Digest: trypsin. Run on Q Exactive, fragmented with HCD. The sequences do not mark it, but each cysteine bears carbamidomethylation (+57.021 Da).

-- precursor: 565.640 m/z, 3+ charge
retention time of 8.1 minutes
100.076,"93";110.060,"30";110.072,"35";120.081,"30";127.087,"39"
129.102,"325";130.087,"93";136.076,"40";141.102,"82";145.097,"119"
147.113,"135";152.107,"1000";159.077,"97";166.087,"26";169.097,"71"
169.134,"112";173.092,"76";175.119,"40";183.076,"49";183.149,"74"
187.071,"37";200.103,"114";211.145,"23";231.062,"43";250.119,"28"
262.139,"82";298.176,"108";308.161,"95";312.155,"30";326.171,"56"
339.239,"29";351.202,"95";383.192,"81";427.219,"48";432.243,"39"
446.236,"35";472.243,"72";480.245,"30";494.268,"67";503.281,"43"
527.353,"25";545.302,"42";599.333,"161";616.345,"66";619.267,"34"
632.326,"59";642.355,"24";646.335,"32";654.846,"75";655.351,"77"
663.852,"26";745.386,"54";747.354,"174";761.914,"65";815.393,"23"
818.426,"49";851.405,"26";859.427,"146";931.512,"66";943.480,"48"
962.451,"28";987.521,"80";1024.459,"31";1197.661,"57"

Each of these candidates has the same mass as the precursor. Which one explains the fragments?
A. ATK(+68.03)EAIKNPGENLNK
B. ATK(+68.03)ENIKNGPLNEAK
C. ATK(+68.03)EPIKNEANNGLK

C

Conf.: 0.99
Ion assignments: 129.102 -> y1-18; 599.333 -> y11^2; 859.427 -> y8; 147.113 -> y1; 145.097 -> a2; 351.202 -> b3-18; 130.087 -> y1-17; 987.521 -> y9; 655.351 -> y12-18^2 isotope; 173.092 -> b2; 654.846 -> y12-18^2; 494.268 -> y9^2; 616.345 -> y6; 761.914 -> y13^2; 1197.661 -> y11; 745.386 -> y7; 427.219 -> TK(+68.03)E internal; 545.302 -> y5; 480.245 -> b4-18; 339.239 -> PIK internal; 663.852 -> y12^2